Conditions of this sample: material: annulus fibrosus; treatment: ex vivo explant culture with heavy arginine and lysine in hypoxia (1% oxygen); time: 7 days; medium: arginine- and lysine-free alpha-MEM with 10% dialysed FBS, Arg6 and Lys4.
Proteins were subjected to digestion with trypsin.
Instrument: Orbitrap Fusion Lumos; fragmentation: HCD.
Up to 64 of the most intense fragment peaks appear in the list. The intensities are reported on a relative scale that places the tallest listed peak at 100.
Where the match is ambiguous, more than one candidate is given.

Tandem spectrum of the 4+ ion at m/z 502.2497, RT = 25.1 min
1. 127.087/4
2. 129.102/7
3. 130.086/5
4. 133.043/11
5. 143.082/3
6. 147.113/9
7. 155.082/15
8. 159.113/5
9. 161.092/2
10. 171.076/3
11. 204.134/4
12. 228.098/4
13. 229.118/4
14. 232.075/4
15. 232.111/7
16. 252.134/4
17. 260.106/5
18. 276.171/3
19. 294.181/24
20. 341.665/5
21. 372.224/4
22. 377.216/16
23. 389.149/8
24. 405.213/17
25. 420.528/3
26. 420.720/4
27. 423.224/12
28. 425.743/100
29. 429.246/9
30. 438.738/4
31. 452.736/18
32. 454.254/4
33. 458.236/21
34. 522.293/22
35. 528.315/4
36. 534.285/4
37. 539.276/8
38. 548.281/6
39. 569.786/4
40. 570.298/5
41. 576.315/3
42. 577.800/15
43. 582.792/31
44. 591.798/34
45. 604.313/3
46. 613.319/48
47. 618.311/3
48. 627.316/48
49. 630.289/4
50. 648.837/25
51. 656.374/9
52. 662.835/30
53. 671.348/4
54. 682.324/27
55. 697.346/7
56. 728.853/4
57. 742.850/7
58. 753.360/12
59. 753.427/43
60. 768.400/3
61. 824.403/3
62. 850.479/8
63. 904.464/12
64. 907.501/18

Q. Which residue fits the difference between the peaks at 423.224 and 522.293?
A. Taking the difference yields 99.069, in agreement with valine (V), residue mass 99.068.

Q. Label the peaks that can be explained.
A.
147.113 y1 +K
294.181 y2 +F
423.224 y3 +E
522.293 y4 +V
682.324 y5 +C(cam)
341.665 y5^2+
753.360 y6 +A
824.403 y7 +A
458.236 b4
420.720 b7^2+ +PER
548.281 b10^2+ +PGT
591.798 b11^2+ +S
627.316 b12^2+ +A
662.835 b13^2+ +A
742.850 b14^2+ +C(cam)
129.102 y1-18
130.086 y1-17
276.171 y2-18
405.213 y3-18
539.276 b10-18^2+
582.792 b11-18^2+
618.311 b12-18^2+
159.113 a2
127.087 internal PG-28
143.082 internal AA
155.082 internal PG
229.118 internal VE
232.075 internal AC(cam)
232.111 internal C(cam)V-28
260.106 internal C(cam)V
389.149 internal C(cam)VE
133.043 C(cam) immonium

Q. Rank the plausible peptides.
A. {"SVRDPERPGTSAAC(cam)VEFK": "99%"}

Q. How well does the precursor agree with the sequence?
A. Theoretical m/z 502.2495; mass error +0.5 ppm.

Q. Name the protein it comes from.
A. Cartilage intermediate layer protein 2 (CILP2, Q8IUL8), residues 977 to 994.